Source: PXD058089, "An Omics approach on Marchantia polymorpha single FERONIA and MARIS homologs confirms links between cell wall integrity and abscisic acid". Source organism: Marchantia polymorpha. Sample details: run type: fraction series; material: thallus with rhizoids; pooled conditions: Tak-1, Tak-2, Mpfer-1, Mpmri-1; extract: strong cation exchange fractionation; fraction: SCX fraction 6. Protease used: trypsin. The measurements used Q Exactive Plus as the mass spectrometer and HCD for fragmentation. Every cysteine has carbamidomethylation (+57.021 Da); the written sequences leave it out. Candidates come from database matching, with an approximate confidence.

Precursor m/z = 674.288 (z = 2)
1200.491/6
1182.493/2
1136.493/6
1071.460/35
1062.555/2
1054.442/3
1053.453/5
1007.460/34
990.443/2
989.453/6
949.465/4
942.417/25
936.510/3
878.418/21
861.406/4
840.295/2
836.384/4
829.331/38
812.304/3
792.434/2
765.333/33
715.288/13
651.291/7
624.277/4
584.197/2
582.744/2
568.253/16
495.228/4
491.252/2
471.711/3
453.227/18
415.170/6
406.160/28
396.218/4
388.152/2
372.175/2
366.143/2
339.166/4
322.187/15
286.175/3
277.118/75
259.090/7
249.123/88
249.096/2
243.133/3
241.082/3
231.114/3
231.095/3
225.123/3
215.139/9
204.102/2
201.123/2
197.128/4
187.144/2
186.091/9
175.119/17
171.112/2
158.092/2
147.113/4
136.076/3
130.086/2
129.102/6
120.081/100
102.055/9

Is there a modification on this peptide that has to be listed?
Yes, specifically oxidation on M6.

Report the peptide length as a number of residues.
The peptide has 10 residues.

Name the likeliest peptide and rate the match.
1) FEELNM(ox)DMFR, confident

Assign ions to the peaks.
102.06: immonium E, 120.08: immonium F, 158.09: y1-NH3, 175.12: y1, 215.14: internal EL-CO, 225.12: internal EL-H2O, 231.10: internal EE-CO, 241.08: internal EE-H2O, 243.13: internal EL, 249.12: a2, 259.09: internal EE, 277.12: b2, 322.19: y2, 372.18: internal EEL, 388.15: b3-H2O, 406.16: b3, 415.17: y6^2, 453.23: y3, 471.71: y7^2, 568.25: y4, 651.29: y5-CH4SO, 715.29: y5, 765.33: y6-CH4SO, 812.30: y6-NH3, 829.33: y6, 878.42: y7-CH4SO, 942.42: y7, 1007.46: y8-CH4SO, 1053.45: y8-H2O, 1071.46: y8, 1182.49: y9-H2O, 1200.49: y9

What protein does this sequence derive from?
Uncharacterized protein (AXG93_3384s1240, A0A176WEL9), residues 380 to 389 (not unique: other genes encoding it, 1).

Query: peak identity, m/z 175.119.
The ion y1 accounts for m/z 175.119: the last residue (R), charge 1+.

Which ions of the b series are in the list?
b2 and b3.